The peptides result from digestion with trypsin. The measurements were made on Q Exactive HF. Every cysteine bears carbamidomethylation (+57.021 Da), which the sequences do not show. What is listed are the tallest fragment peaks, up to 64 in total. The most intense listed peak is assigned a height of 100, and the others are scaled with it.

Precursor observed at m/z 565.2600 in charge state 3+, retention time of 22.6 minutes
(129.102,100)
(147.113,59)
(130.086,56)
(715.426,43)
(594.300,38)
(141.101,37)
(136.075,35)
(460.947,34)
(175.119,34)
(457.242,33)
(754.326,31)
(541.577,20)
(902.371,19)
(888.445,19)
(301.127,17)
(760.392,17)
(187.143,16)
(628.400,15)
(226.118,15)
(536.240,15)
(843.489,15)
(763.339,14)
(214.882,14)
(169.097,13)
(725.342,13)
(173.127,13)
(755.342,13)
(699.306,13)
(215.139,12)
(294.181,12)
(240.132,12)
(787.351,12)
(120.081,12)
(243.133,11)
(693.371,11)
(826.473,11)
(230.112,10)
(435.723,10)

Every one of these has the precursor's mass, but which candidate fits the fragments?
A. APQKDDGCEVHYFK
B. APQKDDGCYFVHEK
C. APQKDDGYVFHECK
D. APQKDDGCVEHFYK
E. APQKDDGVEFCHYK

A (APQKDDGCEVHYFK).

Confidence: 99%
Interpreted peaks: {"imm. F": 120.08, "y1-H2O": 129.10, "y1-NH3": 130.09, "imm. Y": 136.08, "a2": 141.10, "y1": 147.11, "b2": 169.10, "internal PQ": 226.12, "y2": 294.18, "internal HY": 301.13, "y3": 457.24, "y13(3+)": 541.58, "y4": 594.30, "y5": 693.37, "y11(2+)": 699.31, "y12(2+)": 763.34}